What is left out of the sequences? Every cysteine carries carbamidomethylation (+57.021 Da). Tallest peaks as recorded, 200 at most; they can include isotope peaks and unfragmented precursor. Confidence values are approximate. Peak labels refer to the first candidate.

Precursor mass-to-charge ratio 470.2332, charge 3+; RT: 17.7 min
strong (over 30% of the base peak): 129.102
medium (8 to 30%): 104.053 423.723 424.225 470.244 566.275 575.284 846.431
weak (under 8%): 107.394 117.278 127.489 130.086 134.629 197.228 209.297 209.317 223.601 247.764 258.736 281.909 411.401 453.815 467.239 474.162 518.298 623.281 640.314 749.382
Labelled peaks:
M immonium: 104.053
y8++: 423.723
y8++ 13C: 424.225
y9++: 467.239
y4: 518.298
y11-H2O++: 566.275
y11++: 575.284
y7: 749.382
y8: 846.431
Assignment: MKESSPSGSKSQR
How sure: 90%
Modified residues: none
Monoisotopic mass: 1407.6776 Da
Bonds covered: 5 of 12
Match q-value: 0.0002
Order not shown by the fragments: M1-K2, E3-S4, S7-S9, K10-R13

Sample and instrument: Species of origin: Homo sapiens. Proteolysis: trypsin. The spectra were recorded on Q Exactive HF.